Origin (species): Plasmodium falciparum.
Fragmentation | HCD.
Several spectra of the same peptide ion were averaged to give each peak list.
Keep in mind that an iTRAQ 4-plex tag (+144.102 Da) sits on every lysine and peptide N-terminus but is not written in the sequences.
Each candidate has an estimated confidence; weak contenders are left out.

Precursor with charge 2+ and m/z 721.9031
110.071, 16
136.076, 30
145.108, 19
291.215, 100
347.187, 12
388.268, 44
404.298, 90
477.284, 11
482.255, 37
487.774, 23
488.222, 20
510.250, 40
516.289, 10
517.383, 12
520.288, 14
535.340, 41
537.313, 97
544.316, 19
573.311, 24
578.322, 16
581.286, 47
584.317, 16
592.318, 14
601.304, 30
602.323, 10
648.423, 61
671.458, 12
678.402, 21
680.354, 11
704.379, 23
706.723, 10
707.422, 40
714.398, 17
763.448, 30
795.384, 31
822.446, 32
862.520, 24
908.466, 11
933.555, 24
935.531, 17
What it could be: {"AMYAVDLMLK": "99%"}
Chemical formula: C60[13C]6H111N13[15N]2O16S2
Theoretical neutral mass: 1441.7917 Da
Share of listed intensity explained: 53%
Backbone bonds with an ion: 8 of 9
Order taken from the database: A1-M2
Assigned peaks: 136.08: imm Y, 145.11: cleaved tag, 291.22: y1, 347.19: b2, 404.30: y2, 482.26: a3, 510.25: b3, 535.34: y3, 581.29: b4, 648.42: y4, 680.35: b5, 763.45: y5, 795.38: b6, 862.52: y6, 908.47: b7, 933.56: y7